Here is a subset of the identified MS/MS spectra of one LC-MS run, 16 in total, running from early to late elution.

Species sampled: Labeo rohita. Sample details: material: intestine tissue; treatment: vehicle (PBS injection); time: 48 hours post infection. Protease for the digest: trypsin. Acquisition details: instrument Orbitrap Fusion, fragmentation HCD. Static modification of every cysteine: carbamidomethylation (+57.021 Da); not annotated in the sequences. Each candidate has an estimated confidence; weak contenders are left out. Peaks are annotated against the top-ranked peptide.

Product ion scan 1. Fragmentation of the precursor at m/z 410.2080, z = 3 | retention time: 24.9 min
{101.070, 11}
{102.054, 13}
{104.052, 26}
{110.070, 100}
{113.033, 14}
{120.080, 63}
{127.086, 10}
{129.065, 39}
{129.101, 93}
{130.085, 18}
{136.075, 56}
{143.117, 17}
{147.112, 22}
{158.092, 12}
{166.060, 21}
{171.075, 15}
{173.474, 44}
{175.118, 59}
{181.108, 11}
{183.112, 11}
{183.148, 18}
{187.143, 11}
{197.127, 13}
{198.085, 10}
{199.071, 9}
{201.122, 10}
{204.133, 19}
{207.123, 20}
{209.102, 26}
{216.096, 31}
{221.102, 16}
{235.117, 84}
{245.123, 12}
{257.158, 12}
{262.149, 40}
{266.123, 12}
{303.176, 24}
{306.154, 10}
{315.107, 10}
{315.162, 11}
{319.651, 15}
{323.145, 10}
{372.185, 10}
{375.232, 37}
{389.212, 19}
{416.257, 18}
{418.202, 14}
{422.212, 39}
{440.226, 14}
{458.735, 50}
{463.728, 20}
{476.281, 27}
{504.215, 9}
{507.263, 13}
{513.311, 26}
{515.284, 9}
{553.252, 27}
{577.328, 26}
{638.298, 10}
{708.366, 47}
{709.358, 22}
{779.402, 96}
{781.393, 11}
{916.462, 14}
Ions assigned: 104.05 [Imm-M], 110.07 [Imm-H], 158.09 [y1-NH3], 175.12 [y1], 198.09 [b2-H2O], 199.07 [b2-NH3], 216.10 [b2], 245.12 [y2-NH3], 262.15 [y2], 306.15 [int. PHA], 375.23 [y3], 458.74 [y8²⁺], 476.28 [y4], 504.22 [b5-NH3], 507.26 [y9²⁺], 577.33 [y5], 708.37 [y6], 779.40 [y7], 916.46 [y8]
Best match: TNPHAMTTISR, 0.99
Intensity explained: 38%; Backbone bonds with an ion: 9 of 10; Measured neutral mass: 1227.602 Da

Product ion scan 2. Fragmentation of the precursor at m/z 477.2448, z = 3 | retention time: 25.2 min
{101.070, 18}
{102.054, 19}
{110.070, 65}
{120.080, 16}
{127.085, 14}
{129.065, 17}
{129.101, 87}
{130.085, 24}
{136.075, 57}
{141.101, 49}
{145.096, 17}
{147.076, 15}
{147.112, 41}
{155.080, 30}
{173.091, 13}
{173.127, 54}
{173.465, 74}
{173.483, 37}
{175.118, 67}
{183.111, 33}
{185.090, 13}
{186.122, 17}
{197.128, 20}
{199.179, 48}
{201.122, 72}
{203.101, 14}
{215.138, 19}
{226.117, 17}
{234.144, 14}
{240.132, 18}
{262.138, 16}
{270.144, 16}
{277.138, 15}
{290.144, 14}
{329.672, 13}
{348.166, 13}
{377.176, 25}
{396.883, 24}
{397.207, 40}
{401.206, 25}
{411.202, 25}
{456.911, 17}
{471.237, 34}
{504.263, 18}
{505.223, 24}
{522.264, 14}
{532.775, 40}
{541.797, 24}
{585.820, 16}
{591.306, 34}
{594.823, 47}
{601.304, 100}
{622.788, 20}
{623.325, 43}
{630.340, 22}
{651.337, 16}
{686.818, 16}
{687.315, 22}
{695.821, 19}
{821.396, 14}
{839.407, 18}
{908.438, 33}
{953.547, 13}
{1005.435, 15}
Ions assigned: 102.05 [a1], 110.07 [Imm-H], 136.08 [Imm-Y], 175.12 [y1], 201.12 [a2], 290.14 [y2], 329.67 [b6-H2O²⁺], 348.17 [b3-H2O], 377.18 [y3], 401.21 [y10³⁺], 411.20 [b7-H2O²⁺], 471.24 [prec-H2O³⁺], 504.26 [b4-H2O], 532.78 [y9²⁺], 591.31 [y5], 601.30 [y10²⁺], 821.40 [b7-H2O], 839.41 [b7], 908.44 [y8]
Best match: EVHRPGYLTSDR, 0.99
Intensity explained: 37%; Backbone bonds with an ion: 7 of 11; Measured neutral mass: 1428.713 Da

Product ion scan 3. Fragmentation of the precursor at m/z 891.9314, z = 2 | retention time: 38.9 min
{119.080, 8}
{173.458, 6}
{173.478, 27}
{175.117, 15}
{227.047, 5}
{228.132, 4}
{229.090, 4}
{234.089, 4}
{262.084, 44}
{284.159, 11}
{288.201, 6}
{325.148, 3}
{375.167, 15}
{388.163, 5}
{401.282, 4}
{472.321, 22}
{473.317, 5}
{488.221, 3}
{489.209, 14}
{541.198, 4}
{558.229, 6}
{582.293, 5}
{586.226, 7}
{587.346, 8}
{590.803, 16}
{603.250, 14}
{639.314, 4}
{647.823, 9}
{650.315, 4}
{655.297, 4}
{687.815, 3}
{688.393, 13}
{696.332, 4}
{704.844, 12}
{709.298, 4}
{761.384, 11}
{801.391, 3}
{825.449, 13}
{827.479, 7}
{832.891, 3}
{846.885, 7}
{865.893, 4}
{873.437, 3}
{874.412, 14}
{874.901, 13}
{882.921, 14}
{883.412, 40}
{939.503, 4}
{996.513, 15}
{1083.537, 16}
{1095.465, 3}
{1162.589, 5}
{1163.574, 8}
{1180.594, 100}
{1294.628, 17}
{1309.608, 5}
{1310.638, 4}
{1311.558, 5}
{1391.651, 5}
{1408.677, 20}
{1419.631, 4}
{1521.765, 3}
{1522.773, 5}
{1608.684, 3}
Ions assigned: 175.12 [y1], 228.13 [int. IN], 229.09 [int. NN], 234.09 [a2], 262.08 [b2], 288.20 [y2], 375.17 [b3], 388.16 [int. CIN], 401.28 [y3], 472.32 [y4], 489.21 [b4], 582.29 [y11-NH3²⁺], 586.23 [b5-NH3], 587.35 [y5], 590.80 [y11²⁺], 603.25 [b5], 639.31 [y12-NH3²⁺], 647.82 [y12²⁺], 688.39 [y6], 696.33 [y13-NH3²⁺], 704.84 [y13²⁺], 761.38 [y14²⁺], 825.45 [y7], 832.89 [y15-NH3²⁺], 882.92 [prec-H2O²⁺], 883.41 [prec-NH3²⁺], 939.50 [y8], 996.51 [y9], 1083.54 [y10], 1095.47 [b10], 1162.59 [y11-H2O], 1163.57 [y11-NH3], 1180.59 [y11], 1294.63 [y12], 1391.65 [y13-NH3], 1408.68 [y13], 1521.77 [y14], 1522.77 [y14+i]
Best match: TCINNPSGNHTDALIR, 0.99
Intensity explained: 76%; Backbone bonds with an ion: 14 of 15; Measured neutral mass: 1781.848 Da

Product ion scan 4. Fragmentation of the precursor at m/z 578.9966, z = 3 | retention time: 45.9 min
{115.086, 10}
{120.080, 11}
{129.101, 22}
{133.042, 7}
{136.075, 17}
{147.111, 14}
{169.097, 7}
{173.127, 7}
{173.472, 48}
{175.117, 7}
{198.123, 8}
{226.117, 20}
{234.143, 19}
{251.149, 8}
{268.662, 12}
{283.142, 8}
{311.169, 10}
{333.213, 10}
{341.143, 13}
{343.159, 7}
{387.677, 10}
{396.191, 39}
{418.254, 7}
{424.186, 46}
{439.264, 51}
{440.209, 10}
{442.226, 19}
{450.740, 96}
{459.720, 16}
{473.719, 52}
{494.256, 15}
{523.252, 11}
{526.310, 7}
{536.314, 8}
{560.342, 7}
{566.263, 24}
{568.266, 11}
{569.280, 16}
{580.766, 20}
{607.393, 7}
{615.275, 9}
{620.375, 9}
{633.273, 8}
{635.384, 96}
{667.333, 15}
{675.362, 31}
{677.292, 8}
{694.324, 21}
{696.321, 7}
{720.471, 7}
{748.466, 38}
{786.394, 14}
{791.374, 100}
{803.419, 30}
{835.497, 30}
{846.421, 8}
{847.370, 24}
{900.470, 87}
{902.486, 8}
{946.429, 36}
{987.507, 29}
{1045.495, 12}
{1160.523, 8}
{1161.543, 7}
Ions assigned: 129.10 [y1-H2O], 147.11 [y1], 169.10 [int. PA], 198.12 [int. PQ-CO], 226.12 [int. PQ], 234.14 [y2], 268.66 [b6²⁺], 311.17 [int. PAAA], 333.21 [y3], 341.14 [int. PQD], 343.16 [int. QDV], 418.25 [b9²⁺], 439.26 [b5], 440.21 [int. PQDV], 442.23 [y8-NH3²⁺], 450.74 [y8²⁺], 494.26 [y9²⁺], 536.31 [b6], 560.34 [y5], 568.27 [int. PQDVQ], 607.39 [a7], 635.38 [b7], 667.33 [int. PQDVQV], 675.36 [y6], 720.47 [a8], 748.47 [b8], 786.39 [y7-NH3], 803.42 [y7], 835.50 [b9], 900.47 [y8], 987.51 [y9]
Best match: KPAAAPVLSPQDVQVSK, 0.99
Intensity explained: 54%; Backbone bonds with an ion: 11 of 16; Measured neutral mass: 1733.968 Da

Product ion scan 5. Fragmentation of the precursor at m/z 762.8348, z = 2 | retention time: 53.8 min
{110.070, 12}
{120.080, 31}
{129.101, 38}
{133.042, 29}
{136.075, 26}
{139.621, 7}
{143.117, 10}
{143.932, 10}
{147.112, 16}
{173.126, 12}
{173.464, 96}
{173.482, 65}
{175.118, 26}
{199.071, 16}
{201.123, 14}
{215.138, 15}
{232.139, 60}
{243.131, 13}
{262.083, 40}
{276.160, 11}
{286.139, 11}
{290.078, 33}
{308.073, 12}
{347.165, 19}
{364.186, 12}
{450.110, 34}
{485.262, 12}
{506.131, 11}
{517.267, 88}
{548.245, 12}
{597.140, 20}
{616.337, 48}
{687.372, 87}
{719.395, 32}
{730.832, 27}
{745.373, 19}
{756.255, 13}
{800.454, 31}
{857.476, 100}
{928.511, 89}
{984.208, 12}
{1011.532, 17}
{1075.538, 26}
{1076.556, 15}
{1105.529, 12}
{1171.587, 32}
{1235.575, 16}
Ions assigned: 133.04 [a1], 175.12 [y1], 232.14 [y2], 262.08 [a2], 286.14 [int. GLD], 290.08 [b2], 308.07 [int. CM(+15.99)], 347.17 [y3], 450.11 [b3], 517.27 [y5], 597.14 [b4], 616.34 [y6], 687.37 [y7], 730.83 [prec-CH4SO²⁺], 800.45 [y8], 857.48 [y9], 928.51 [y10], 1075.54 [y11], 1235.58 [y12]
Best match: CECM(+15.99)AGLAVGLDGR, 0.99
Intensity explained: 57%; Backbone bonds with an ion: 11 of 13; Measured neutral mass: 1523.655 Da

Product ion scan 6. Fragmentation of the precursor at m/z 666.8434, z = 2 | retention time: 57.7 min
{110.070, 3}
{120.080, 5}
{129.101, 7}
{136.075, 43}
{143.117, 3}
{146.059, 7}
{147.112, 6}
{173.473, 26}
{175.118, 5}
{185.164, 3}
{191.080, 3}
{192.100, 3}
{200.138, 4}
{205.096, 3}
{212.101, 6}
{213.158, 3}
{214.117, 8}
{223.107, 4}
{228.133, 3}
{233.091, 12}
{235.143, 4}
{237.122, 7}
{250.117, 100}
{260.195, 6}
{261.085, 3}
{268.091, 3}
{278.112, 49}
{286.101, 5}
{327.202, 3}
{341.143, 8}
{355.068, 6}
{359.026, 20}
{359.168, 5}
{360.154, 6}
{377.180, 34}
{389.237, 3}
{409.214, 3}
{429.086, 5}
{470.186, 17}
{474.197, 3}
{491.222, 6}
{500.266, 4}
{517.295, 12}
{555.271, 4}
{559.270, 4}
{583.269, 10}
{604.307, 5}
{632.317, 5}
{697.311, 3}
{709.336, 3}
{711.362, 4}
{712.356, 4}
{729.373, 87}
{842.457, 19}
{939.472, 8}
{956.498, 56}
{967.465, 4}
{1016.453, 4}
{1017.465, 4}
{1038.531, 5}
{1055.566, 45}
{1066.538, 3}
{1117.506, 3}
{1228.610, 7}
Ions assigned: 129.10 [y1-H2O], 136.08 [Imm-Y], 147.11 [y1], 200.14 [int. NL-CO], 214.12 [int. VN], 228.13 [int. NL], 250.12 [a2], 260.20 [y2], 261.09 [b2-NH3], 278.11 [b2], 327.20 [int. VNL], 341.14 [int. PDQ], 359.17 [b3-H2O], 360.15 [b3-NH3], 377.18 [b3], 389.24 [y3], 470.19 [int. PDQE], 474.20 [b4-NH3], 491.22 [b4], 500.27 [y4-NH3], 517.30 [y4], 583.27 [int. PDQEL], 604.31 [b5], 632.32 [y5], 711.36 [y6-H2O], 729.37 [y6], 842.46 [y7], 939.47 [y8-NH3], 956.50 [y8], 1038.53 [y9-NH3], 1055.57 [y9]
Best match: NYVNLPDQELK, 0.99
Intensity explained: 76%; Backbone bonds with an ion: 9 of 10; Measured neutral mass: 1331.672 Da

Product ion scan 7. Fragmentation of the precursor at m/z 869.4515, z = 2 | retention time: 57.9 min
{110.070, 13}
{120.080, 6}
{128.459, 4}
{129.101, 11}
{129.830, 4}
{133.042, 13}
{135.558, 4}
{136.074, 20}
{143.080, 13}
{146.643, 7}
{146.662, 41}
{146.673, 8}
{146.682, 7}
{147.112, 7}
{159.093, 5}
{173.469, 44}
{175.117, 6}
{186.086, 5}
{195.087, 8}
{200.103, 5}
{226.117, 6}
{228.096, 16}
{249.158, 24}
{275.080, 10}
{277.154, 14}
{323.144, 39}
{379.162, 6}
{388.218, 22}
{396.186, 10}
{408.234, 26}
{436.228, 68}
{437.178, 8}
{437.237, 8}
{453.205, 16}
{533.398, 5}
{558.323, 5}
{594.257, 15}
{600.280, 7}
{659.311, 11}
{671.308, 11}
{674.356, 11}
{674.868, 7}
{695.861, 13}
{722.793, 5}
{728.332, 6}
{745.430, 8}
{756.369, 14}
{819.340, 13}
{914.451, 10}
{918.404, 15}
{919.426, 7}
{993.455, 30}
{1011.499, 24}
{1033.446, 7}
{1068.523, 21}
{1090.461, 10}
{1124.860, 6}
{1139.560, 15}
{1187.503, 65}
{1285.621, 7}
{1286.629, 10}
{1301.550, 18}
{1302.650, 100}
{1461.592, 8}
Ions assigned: 110.07 [Imm-H], 120.08 [Imm-F], 175.12 [y1], 186.09 [int. GGA], 195.09 [b2], 323.14 [b4], 408.23 [a5], 436.23 [b5], 745.43 [b8], 993.46 [y8], 1285.62 [y11-NH3], 1286.63 [y11-NH3+i], 1302.65 [y11]
Best match: HGGAIPIVPTSEFQER, 0.90
Intensity explained: 33%; Backbone bonds with an ion: 5 of 15; Measured neutral mass: 1736.888 Da

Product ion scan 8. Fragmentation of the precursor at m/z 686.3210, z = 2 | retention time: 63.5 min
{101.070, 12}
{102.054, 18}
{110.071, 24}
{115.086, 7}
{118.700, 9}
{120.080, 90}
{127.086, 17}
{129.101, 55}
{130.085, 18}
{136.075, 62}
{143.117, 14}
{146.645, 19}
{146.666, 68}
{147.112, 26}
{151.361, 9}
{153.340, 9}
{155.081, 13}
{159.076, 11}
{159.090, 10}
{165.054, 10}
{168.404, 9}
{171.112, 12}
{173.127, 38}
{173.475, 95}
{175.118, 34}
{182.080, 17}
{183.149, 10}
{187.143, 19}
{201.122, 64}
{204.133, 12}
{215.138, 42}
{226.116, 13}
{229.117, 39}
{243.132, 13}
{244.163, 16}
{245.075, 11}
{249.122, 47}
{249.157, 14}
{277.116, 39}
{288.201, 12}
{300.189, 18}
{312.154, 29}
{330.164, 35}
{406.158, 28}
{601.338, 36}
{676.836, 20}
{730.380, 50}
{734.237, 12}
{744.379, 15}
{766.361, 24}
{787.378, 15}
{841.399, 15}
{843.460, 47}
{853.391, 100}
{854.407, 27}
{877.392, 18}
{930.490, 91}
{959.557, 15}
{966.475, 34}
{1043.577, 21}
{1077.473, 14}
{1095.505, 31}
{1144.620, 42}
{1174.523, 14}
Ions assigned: 102.05 [Imm-E], 120.08 [Imm-F], 175.12 [y1], 249.12 [a2], 277.12 [b2], 312.15 [int. EIS-H2O], 330.16 [int. EIS], 406.16 [b3], 766.36 [y6], 853.39 [y7], 966.48 [y8]
Best match: FEEISCVNFAR, 0.99
Intensity explained: 26%; Backbone bonds with an ion: 5 of 10; Measured neutral mass: 1370.627 Da

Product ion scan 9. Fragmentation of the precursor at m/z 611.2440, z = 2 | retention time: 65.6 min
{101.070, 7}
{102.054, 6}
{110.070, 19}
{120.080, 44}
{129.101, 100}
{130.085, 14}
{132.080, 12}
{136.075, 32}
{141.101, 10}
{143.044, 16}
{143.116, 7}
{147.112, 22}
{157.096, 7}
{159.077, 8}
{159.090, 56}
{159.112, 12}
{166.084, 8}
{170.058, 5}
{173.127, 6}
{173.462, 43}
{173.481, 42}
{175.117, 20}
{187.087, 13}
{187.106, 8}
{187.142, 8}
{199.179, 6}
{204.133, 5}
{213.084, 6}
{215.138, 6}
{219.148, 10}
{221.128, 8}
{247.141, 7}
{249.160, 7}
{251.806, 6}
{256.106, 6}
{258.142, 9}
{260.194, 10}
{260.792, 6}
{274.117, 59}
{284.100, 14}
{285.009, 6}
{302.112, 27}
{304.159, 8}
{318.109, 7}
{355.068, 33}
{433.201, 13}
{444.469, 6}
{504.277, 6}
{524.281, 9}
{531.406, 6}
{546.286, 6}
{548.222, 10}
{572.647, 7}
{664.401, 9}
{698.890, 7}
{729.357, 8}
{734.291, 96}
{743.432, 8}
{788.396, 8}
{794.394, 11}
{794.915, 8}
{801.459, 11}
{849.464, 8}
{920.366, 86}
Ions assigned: 102.05 [Imm-E], 159.09 [Imm-W], 175.12 [y1], 274.12 [a2], 284.10 [b2-H2O], 302.11 [b2], 304.16 [y2], 433.20 [y3], 548.22 [y4], 734.29 [y6], 920.37 [y7]
Best match: DWWGEDEER, 0.99
Intensity explained: 36%; Backbone bonds with an ion: 6 of 8; Measured neutral mass: 1220.473 Da

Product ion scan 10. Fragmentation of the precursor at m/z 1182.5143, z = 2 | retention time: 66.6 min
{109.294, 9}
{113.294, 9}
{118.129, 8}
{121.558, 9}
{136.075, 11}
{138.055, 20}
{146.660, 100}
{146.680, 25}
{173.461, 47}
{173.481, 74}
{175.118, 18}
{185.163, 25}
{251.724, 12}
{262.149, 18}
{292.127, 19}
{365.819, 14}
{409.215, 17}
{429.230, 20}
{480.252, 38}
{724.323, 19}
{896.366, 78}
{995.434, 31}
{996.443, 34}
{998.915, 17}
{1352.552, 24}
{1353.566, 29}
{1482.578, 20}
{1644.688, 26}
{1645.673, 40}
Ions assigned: 136.08 [Imm-Y], 175.12 [y1], 185.16 [a2], 262.15 [y2], 292.13 [int. YQ], 409.22 [y3], 429.23 [b4], 480.25 [y4], 724.32 [y6], 896.37 [y8], 995.43 [y9], 996.44 [y9+i], 1352.55 [y12], 1353.57 [y12+i]
Best match: LVDTYQYEDNQVGDEDAFSR, 0.99
Intensity explained: 47%; Backbone bonds with an ion: 9 of 19; Measured neutral mass: 2363.014 Da

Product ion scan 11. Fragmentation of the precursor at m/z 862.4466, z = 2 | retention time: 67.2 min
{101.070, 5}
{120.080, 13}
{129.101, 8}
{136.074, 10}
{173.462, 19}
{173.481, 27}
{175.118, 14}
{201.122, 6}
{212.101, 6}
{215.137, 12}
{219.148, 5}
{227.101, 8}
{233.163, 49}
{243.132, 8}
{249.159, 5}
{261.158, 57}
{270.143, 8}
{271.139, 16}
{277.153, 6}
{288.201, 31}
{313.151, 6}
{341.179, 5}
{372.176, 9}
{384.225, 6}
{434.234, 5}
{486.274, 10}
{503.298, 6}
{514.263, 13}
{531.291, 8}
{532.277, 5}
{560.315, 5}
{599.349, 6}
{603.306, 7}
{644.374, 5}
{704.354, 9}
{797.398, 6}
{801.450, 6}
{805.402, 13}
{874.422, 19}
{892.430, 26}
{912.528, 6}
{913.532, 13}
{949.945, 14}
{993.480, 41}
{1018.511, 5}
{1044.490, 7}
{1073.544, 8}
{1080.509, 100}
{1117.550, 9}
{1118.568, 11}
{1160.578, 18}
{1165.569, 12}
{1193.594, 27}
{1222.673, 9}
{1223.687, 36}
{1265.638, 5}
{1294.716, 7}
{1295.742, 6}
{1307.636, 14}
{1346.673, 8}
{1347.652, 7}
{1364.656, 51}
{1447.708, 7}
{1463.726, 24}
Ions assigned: 120.08 [Imm-F], 175.12 [y1], 201.12 [int. LS], 233.16 [a2], 261.16 [b2], 271.14 [int. VGN], 288.20 [y2], 384.23 [int. VGNL], 503.30 [a5], 514.26 [b5-NH3], 531.29 [b5], 603.31 [y5], 644.37 [b6], 704.35 [y6], 805.40 [y7], 874.42 [y8-H2O], 892.43 [y8], 993.48 [y9], 1080.51 [y10], 1193.59 [y11], 1307.64 [y12], 1364.66 [y13], 1463.73 [y14]
Best match: IFVGNLSTSTTAEDLR, 0.99
Intensity explained: 59%; Backbone bonds with an ion: 12 of 15; Measured neutral mass: 1722.879 Da

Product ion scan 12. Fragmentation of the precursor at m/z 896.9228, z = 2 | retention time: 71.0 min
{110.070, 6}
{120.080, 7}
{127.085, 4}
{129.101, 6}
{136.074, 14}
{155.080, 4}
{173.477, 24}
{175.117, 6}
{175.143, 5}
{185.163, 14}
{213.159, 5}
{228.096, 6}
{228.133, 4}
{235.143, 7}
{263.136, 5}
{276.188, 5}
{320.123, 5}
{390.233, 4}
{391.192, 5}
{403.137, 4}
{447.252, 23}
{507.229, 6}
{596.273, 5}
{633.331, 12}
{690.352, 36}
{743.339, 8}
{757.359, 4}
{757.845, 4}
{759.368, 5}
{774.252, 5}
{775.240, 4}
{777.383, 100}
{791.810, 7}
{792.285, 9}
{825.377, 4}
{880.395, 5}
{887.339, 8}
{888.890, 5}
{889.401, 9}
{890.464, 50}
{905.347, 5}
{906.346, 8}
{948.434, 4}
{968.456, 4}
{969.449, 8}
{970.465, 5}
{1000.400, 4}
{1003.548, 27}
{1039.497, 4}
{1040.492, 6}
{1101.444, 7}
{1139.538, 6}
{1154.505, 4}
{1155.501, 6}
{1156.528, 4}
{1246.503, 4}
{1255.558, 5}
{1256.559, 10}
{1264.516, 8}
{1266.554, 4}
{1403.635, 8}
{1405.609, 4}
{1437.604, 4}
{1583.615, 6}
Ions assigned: 120.08 [Imm-F], 136.07 [Imm-Y], 175.12 [y1], 235.14 [a2], 263.14 [b2], 391.19 [b3], 507.23 [y4], 825.38 [b7], 968.46 [y8], 1039.50 [y9], 1154.51 [y10], 1155.50 [b10-H2O], 1255.56 [y11]
Best match: YVQFTDAGQYLCTAR, 0.90
Intensity explained: 13%; Backbone bonds with an ion: 8 of 14; Measured neutral mass: 1791.831 Da

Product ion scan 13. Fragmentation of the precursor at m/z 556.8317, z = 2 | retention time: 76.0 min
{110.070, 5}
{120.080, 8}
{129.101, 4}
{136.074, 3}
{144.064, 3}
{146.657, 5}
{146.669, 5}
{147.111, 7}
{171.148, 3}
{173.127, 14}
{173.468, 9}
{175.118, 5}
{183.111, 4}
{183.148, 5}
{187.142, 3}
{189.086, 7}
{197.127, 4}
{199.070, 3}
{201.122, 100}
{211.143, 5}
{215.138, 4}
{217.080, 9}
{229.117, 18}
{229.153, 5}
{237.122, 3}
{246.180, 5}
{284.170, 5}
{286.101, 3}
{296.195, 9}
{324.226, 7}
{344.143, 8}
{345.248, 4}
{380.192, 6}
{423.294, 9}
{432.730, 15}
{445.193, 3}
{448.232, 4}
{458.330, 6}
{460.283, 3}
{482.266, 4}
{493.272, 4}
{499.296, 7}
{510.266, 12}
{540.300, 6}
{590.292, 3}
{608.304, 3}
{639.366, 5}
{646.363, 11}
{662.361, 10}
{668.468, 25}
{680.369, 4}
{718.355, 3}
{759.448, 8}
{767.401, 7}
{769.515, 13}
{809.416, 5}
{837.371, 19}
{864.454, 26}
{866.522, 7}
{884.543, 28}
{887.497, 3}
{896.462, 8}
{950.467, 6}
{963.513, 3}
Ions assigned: 129.10 [y1-H2O], 147.11 [y1], 183.15 [int. PI-CO], 189.09 [int. DT-CO], 199.07 [int. DT-H2O], 201.12 [a2], 211.14 [int. PI], 217.08 [int. DT], 229.12 [b2], 229.15 [y2-NH3], 246.18 [y2], 324.23 [int. PIL], 344.14 [b3], 345.25 [y3], 423.29 [int. PILV], 445.19 [b4], 458.33 [y4], 668.47 [y6], 769.52 [y7], 866.52 [y8-H2O], 884.54 [y8]
Best match: DLDTPILVVK, 0.99
Intensity explained: 50%; Backbone bonds with an ion: 7 of 9; Measured neutral mass: 1111.649 Da

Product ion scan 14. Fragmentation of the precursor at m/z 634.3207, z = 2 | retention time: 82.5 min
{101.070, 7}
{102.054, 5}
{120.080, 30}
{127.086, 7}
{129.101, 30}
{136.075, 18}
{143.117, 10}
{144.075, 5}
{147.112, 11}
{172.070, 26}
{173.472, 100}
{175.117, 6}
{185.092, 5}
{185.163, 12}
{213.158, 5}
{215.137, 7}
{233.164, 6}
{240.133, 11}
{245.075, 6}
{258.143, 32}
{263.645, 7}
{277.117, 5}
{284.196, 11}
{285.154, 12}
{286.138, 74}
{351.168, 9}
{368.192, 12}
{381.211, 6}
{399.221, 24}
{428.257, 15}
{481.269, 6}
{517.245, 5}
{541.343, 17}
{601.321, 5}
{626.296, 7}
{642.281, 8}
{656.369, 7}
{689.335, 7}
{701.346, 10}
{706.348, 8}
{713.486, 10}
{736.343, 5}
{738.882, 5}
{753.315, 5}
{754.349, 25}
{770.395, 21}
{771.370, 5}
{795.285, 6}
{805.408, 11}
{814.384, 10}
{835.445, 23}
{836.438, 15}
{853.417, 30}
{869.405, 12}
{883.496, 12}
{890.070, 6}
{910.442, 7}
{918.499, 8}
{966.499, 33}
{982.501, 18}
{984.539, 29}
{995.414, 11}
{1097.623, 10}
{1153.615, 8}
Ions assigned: 101.07 [Imm-Q], 102.05 [a1], 120.08 [Imm-F], 129.10 [y1-H2O], 147.11 [y1], 258.14 [a3], 286.14 [b3], 381.21 [y3], 399.22 [b4], 642.28 [y5], 706.35 [y6-CH4SO], 753.32 [y6-NH3], 869.41 [y7], 918.50 [y8-CH4SO], 982.50 [y8]
Best match: (+42.01)-SGVLVQNM(+15.99)SFK, 0.98
Intensity explained: 30%; Backbone bonds with an ion: 5 of 10; Measured neutral mass: 1266.627 Da

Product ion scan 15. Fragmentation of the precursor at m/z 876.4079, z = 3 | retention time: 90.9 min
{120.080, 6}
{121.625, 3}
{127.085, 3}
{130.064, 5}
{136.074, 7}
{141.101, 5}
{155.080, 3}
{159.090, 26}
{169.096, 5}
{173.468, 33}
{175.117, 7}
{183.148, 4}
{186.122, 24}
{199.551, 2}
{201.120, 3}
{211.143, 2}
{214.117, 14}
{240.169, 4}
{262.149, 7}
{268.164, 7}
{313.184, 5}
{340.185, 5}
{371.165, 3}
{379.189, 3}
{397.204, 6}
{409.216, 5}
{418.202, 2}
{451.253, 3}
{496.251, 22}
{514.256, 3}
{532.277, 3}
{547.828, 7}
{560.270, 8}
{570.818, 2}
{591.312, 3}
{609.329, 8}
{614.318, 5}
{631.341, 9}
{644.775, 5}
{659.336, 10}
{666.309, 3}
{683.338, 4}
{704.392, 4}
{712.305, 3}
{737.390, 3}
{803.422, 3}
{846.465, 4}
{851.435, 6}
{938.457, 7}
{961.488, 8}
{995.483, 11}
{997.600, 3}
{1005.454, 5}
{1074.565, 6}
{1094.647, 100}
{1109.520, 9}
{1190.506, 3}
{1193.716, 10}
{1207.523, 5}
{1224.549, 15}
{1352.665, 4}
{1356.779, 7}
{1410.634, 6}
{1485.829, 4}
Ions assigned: 120.08 [Imm-F], 159.09 [Imm-W], 175.12 [y1], 186.12 [a2], 214.12 [b2], 262.15 [y2], 313.18 [b3], 371.17 [int. NGQA], 409.22 [y3], 496.25 [y4], 591.31 [y5-H2O], 609.33 [y5], 666.31 [b7-NH3], 683.34 [b7], 737.39 [y6], 851.44 [y7], 938.46 [y8], 995.48 [y9], 1109.52 [y10], 1207.52 [y11-NH3], 1224.55 [y11], 1410.63 [y12]
Best match: NVVNGQAFSNWWDNGSNQISFSR, 0.99
Intensity explained: 38%; Backbone bonds with an ion: 15 of 22; Measured neutral mass: 2626.202 Da

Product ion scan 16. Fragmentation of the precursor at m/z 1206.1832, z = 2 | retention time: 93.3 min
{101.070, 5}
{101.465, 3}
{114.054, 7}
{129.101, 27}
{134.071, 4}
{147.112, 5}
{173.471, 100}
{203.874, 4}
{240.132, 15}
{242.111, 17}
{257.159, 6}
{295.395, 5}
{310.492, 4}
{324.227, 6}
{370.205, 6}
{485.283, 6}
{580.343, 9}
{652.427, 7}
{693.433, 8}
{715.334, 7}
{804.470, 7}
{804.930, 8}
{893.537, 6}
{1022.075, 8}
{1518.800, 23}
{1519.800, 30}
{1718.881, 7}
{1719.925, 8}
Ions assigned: 101.07 [Imm-Q], 114.05 [b1], 129.10 [y1-H2O], 147.11 [y1], 242.11 [b2], 324.23 [int. PLL], 370.21 [b3], 580.34 [b5], 693.43 [b6], 715.33 [int. PEFQNV], 804.47 [y8], 893.54 [b8], 1518.80 [y14], 1519.80 [y14+i]
Best match: (+42.01)-AQKPLLSLPEFQNVSTGTLVVK, 0.90
Intensity explained: 47%; Backbone bonds with an ion: 8 of 21; Measured neutral mass: 2410.352 Da